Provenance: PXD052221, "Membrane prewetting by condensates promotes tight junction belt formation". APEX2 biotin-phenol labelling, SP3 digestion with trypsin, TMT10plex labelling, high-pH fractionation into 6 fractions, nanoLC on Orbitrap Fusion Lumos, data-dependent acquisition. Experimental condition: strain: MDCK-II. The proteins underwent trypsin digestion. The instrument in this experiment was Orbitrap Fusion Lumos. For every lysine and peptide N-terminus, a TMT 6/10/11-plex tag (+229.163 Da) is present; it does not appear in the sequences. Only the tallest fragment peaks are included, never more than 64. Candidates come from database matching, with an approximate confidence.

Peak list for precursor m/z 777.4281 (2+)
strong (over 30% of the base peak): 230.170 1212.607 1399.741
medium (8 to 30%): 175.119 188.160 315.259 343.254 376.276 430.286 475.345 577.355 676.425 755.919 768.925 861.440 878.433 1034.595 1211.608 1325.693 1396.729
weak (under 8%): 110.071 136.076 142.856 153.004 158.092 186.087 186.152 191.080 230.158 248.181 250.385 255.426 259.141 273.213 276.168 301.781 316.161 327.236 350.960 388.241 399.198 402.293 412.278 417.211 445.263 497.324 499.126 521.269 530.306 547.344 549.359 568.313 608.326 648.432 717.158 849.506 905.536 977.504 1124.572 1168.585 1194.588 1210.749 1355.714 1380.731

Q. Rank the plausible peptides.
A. LSFVTAGQSTGTR
Reliability: very strong
Other possibilities: none found

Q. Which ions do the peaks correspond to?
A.
ion	m/z
y1-NH3	158.09
y1	175.12
tag ion	230.17
y2-NH3	259.14
y2	276.17
a1	315.26
y3-NH3	316.16
b1	343.25
a2	402.29
b2-H2O	412.28
y4-NH3	417.21
b2	430.29
y5	521.27
a3	549.36
b3	577.36
a4	648.43
b4	676.43
precursor-NH3 2+	768.93
y9	878.43
b7	905.54
y10	977.50
y11	1124.57
y12-NH3	1194.59
y12	1211.61

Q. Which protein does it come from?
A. Nectin cell adhesion molecule 2 (NECTIN2, A0A8I3N026), residues 106 to 118; the same sequence is also encoded elsewhere (other genes: 1).